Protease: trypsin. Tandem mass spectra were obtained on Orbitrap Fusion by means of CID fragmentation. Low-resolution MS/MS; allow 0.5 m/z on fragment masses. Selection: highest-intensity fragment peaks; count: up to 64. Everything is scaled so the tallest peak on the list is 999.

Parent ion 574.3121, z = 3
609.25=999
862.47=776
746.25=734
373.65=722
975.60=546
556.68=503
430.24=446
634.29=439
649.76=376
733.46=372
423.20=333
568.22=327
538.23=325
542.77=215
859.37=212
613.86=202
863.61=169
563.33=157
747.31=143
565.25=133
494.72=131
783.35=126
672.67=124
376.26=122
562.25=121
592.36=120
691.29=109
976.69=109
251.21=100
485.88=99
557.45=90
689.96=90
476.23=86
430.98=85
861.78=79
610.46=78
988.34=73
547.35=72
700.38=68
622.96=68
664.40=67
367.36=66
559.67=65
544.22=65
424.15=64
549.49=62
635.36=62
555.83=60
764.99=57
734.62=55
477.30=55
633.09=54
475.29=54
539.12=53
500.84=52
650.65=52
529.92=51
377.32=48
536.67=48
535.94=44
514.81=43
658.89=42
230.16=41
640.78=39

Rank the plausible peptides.
(tmt)-IGYAVELHADTFR
P(correct): 99%

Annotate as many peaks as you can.
423.20 is y3 +TFR, 538.23 is y4 +D, 609.25 is y5 +A, 746.25 is y6 +H, 373.65 is y6²⁺, 859.37 is y7 +L, 430.24 is y7²⁺, 494.72 is y8²⁺ +E, 544.22 is y9²⁺ +V, 689.96 is y12²⁺ +GYA, 563.33 is b3 +(tmt)-IGY, 634.29 is b4 +A, 733.46 is b5 +V, 862.47 is b6 +E, 975.60 is b7 +L, 556.68 is b8²⁺ +H, 592.36 is b9²⁺ +A, 649.76 is b10²⁺ +D, 700.38 is b11²⁺ +T, 485.88 is y8-H2O²⁺, 640.78 is b10-H2O²⁺, 691.29 is b11-H2O²⁺, 568.22 is p-H2O³⁺, 424.15 is y3 isotope, 539.12 is y4 isotope, 635.36 is b4 isotope, 734.62 is b5 isotope, 747.31 is y6 isotope, 863.61 is b6 isotope, 976.69 is b7 isotope

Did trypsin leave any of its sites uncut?
Zero missed sites.

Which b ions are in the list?
b3, b4, b5, b6, b7, b8, b9, b10 and b11.

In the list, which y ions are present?
y3, y4, y5, y6, y7, y8, y9 and y12.